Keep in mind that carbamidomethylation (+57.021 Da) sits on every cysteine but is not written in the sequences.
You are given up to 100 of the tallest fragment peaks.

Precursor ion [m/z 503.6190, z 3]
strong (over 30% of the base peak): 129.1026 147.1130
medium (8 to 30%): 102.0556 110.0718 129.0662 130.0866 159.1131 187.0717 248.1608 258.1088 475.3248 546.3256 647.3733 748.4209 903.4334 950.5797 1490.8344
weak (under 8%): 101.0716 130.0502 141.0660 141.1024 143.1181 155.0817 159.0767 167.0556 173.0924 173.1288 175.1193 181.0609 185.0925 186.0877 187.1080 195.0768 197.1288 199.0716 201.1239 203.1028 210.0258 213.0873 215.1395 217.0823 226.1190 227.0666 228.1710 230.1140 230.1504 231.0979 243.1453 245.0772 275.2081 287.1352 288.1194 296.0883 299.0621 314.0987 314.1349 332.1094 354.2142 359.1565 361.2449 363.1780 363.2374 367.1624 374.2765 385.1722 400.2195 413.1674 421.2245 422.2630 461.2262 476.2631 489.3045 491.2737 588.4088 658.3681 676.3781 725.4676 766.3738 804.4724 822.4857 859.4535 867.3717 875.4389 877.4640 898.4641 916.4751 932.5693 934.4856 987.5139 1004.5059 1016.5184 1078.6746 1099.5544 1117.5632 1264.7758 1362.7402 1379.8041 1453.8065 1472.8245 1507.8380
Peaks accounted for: 147.1130 y1 +K; 275.2081 y2 +K; 374.2765 y3 +V; 475.3248 y4 +T; 588.4088 y5 +L; 725.4676 y6 +H; 363.2374 y6 2+; 950.5797 y9 +PGA; 1078.6746 y10 +K; 1264.7758 y12 +SV; 422.2630 y12 3+; 1379.8041 y13 +D; 245.0772 b2 +ED; 332.1094 b3 +S; 461.2262 b9 2+; 1362.7402 b13; 129.1026 y1-H2O; 130.0866 y1-NH3; 932.5693 y9-H2O; 227.0666 b2-H2O; 314.0987 b3-H2O; 413.1674 b4-H2O; 766.3738 b8-H2O; 903.4334 b9-H2O; 1016.5184 b10-H2O; 1117.5632 b11-H2O; 102.0556 a1; 217.0823 a2; 226.1190 internal-PGA; 354.2142 internal-KPGA; 363.1780 internal-PGAH; 476.2631 internal-PGAHL; 110.0718 imm. H
Ranking:
  EDSVKPGAHLTVKK (99%)
Elemental formula: C66H113N19O21 | Monoisotopic mass: 1507.8358 Da | Share of listed intensity explained: 51% | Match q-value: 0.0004 | Measured neutral mass: 1507.835 Da | Stretches of unproven order: P6-A8

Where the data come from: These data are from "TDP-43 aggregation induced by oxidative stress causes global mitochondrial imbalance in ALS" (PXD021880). Derived from Mus musculus. The digesting enzyme was trypsin. Measurements were performed with Q Exactive HF as the instrument. Note that fragments of known charge are reported as if singly charged.